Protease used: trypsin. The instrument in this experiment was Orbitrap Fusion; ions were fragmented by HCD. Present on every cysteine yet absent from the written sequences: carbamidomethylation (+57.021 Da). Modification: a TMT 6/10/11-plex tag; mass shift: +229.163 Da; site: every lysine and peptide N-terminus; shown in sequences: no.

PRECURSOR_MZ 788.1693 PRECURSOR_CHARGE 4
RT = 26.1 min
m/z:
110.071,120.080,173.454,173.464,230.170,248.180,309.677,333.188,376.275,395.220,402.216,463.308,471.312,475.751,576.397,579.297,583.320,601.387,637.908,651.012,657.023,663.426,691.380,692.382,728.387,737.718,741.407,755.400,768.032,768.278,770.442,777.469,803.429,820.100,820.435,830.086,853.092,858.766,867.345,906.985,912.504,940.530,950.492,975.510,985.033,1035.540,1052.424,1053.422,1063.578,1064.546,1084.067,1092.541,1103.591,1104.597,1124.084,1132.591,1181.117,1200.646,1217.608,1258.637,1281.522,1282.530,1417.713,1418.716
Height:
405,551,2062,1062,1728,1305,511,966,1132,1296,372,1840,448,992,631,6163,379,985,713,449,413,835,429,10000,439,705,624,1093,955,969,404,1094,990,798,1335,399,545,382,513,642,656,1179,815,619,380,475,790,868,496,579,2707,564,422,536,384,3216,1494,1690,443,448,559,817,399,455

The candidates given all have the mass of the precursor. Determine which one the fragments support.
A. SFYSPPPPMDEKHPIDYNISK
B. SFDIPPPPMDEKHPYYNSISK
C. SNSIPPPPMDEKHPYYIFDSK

B, peptide SFDIPPPPMDEKHPYYNSISK. How many b and y ions match? 4 for A, 20 for B and 2 for C.

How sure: very high
Ions assigned:
- 110.07: imm(H)
- 120.08: imm(F)
- 230.17: whole tag
- 376.28: y1
- 463.31: y2
- 576.40: y3
- 579.30: b3
- 663.43: y4
- 692.38: b4
- 755.40: y15³⁺
- 777.47: y5
- 820.10: y17³⁺
- 820.44: y17³⁺+i
- 858.77: b18³⁺
- 906.99: b12²⁺
- 912.50: y11²⁺
- 940.53: y6
- 975.51: b13²⁺
- 1035.54: y13²⁺
- 1084.07: y14²⁺
- 1103.59: y7
- 1104.60: y7+i
- 1124.08: y15-NH3²⁺
- 1132.59: y15²⁺
- 1181.12: y16²⁺
- 1200.65: y8